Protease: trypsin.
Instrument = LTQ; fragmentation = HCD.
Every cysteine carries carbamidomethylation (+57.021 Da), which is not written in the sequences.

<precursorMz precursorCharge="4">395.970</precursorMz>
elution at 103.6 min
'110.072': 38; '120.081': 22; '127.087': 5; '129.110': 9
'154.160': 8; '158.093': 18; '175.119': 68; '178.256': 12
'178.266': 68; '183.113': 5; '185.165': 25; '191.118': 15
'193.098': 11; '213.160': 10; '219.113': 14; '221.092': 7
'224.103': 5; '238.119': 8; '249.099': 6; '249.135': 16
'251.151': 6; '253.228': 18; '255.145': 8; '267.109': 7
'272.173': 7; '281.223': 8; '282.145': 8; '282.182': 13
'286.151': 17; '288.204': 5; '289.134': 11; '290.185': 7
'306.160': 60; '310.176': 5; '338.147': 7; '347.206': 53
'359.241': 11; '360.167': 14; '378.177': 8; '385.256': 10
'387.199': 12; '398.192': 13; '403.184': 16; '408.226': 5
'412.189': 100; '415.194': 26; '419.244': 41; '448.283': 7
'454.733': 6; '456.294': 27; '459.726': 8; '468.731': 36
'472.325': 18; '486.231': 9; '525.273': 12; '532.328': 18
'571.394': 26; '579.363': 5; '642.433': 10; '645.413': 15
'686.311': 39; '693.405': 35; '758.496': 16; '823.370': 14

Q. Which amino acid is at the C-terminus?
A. Arginine, symbol R.

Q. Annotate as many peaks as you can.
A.
175.12 y(1)
306.16 y(2)
419.24 y(3)
532.33 y(4)
645.41 y(5)
758.50 y(6)
448.28 y(7)++
286.15 b(2)
415.19 b(3)
486.23 b(4)
686.31 b(6)
823.37 b(7)
412.19 b(7)++
468.73 b(8)++
525.27 b(9)++
158.09 y(1)-NH3
289.13 y(2)-NH3
403.18 b(7)-H2O++
459.73 b(8)-H2O++
387.20 a(3)
249.10 internal EH-H2O
251.15 internal HL
267.11 internal EH
338.15 internal AEH
110.07 immonium H

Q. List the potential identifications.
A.
1) REEAAEHLLLIMR | 0.99

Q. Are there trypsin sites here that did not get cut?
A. 1, C-terminal to R1.